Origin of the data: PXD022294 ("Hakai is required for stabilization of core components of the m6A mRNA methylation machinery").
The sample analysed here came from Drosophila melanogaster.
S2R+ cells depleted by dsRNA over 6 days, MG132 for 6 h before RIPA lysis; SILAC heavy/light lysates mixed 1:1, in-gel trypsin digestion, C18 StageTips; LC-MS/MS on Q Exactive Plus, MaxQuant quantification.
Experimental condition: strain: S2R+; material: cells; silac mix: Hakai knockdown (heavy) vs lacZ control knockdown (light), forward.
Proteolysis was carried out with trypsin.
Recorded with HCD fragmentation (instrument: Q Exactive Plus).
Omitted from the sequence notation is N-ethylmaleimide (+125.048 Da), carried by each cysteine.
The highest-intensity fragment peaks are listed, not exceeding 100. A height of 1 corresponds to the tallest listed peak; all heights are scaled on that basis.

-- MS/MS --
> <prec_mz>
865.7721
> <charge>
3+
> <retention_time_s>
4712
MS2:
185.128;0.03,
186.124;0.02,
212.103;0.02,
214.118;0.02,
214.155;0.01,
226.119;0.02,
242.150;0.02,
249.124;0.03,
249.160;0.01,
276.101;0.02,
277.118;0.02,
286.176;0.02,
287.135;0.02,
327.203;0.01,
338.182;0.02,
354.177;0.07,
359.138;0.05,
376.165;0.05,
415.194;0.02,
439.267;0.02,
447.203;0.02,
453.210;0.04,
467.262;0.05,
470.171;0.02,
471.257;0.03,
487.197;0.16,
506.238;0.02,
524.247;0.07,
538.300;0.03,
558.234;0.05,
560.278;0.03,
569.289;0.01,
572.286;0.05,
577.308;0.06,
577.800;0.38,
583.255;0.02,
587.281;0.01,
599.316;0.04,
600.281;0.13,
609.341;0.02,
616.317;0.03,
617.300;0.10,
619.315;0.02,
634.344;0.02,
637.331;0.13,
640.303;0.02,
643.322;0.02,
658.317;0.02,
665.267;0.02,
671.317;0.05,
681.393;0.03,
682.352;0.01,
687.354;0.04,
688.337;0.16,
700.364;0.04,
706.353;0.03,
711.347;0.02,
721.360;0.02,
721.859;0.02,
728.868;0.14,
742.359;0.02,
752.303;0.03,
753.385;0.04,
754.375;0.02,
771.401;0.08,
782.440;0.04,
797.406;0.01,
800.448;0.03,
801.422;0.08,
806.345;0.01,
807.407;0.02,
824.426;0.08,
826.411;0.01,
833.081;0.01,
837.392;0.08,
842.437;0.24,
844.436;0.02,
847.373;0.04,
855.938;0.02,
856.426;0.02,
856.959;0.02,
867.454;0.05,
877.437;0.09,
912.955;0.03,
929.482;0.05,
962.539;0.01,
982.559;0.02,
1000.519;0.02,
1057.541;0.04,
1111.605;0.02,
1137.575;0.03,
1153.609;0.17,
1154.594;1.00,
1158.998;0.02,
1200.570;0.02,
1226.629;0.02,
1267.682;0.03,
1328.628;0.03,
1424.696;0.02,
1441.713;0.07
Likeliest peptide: AITGQQTAAPNM(ox)QIPGAQIAGGAQQ(deam)R, probability 0.85; or AITGQQTAAPNM(ox)QIPGAQIAGGAQ(deam)QR, probability 0.15
Modified residues: oxidation on M12 and deamidation on Q25 | Chemical formula: C107H179N35O38S | Calculated monoisotopic mass: 2594.2871 Da | Explained intensity: 66% | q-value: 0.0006 | Observed mass: 2594.294 Da
What each peak is under the best match: 185.128 = b2, 212.103 = internal-PN, 214.155 = internal-QI-CO, 226.119 = internal-PGA, 242.150 = internal-QI, 276.101 = internal-M(ox)Q, 286.176 = b3, 287.135 = y2-NH3, 354.177 = internal-AAPN, 359.138 = internal-PNM(ox), 415.194 = y3-NH3, 467.262 = internal-PGAQI, 471.257 = b5, 487.197 = internal-PNM(ox)Q, 538.300 = internal-PGAQIA, 560.278 = y5, 569.289 = y12-NH3++, 577.800 = y12++, 599.316 = b6, 600.281 = y6-NH3, 617.300 = y6, 634.344 = y13++, 671.317 = y7-NH3, 682.352 = b7-H2O, 688.337 = y7, 700.364 = b7, 753.385 = b8-H2O, 754.375 = b8-NH3, 771.401 = b8, 801.422 = y8, 824.426 = b9-H2O, 842.437 = b9, 844.436 = parent-CH4SO+++, 877.437 = y17++, 912.955 = y18++, 929.482 = y9, 1000.519 = y10, 1057.541 = y11, 1137.575 = y12-NH3, 1154.594 = y12, 1200.570 = b12, 1267.682 = y13, 1328.628 = b13, 1424.696 = b14-NH3, 1441.713 = b14